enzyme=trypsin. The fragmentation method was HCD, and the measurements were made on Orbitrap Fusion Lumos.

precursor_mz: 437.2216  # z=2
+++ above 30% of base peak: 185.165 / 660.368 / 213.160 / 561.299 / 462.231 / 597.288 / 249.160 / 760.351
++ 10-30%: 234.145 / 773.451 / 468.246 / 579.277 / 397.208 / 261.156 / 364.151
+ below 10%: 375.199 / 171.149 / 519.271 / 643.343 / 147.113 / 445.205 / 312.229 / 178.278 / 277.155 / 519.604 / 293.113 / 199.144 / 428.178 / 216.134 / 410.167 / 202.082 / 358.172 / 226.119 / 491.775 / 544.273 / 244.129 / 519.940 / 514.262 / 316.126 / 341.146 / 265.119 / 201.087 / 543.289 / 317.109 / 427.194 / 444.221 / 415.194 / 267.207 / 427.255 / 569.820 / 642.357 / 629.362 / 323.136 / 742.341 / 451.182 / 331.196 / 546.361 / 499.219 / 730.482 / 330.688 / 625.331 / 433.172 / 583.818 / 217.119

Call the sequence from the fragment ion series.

The precursor is at m/z 437.2216, its charge is 2+, and its neutral mass is 872.429 Da.

Reading the y ions from the C-terminus, with water plus a proton (19.018) as the start:
y1 147.113: +128.095 = K
y2 234.145: +87.032 = S
y3 397.208: +163.063 = Y
y4 468.246: +71.038 = A
y5 597.288: +129.042 = E
y6 760.351: +163.063 = Y
Step from the final y ion to the whole peptide (MH+): 113.08 = L/I

LYEAYSK is the matched peptide, and its calculated mass is 872.428 Da. The masses do not tell L from I, so that choice is not read from the ladders.

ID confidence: high, 99%
Marked peaks: {"y1 +K": 147.113, "y2 +S": 234.145, "y3 +Y": 397.208, "y4 +A": 468.246, "y5 +E": 597.288, "y6 +Y": 760.351, "b2 +LY": 277.155, "y2-H2O": 216.134, "y2-NH3": 217.119, "y5-H2O": 579.277, "y6-H2O": 742.341, "a2": 249.160, "int. YEA": 364.151, "int. EAYS": 451.182}
Likely interfering peptide: VLVVSNNK, charge 2, m/z 436.76; its peaks: b2 213.160, y2 261.156, b3 312.229, y3 375.199, y4 462.231, y5 561.299, y6 660.368, y7 773.451